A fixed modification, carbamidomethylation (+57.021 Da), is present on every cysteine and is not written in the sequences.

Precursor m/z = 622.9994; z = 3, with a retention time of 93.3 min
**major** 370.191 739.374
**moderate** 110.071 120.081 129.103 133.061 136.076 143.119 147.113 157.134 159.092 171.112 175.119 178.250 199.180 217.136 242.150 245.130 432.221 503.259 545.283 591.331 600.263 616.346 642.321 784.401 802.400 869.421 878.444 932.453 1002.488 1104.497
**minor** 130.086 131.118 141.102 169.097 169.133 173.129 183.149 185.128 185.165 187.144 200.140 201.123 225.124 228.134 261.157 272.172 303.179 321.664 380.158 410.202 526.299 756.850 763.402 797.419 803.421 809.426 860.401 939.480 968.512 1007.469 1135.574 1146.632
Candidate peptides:
- ALNNLMASLSLPPSEGPR | 90%
Cleavages seen: 6 of 17; Observed mass: 1865.976 Da
Fragment matches: y1 +R 175.119, y2 +P 272.172, y6 642.321, y6++ 321.664, y7 +P 739.374, y7++ 370.191, b2 +AL 185.128, b5 +NNL 526.299, a2 157.134
Apparently also in the isolation window: MLKPQDFEDFIAEQR, 3+, precursor 622.97. Ions: y2 303.179, y3 432.221, y4 503.259, y5 616.346, b9 1104.497

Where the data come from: Origin (species): Moorella thermoacetica ATCC 39073. The sample: strain: ATCC 39073. Enzyme used for proteolysis: trypsin. Note that the data were acquired on Orbitrap Fusion Lumos with HCD fragmentation.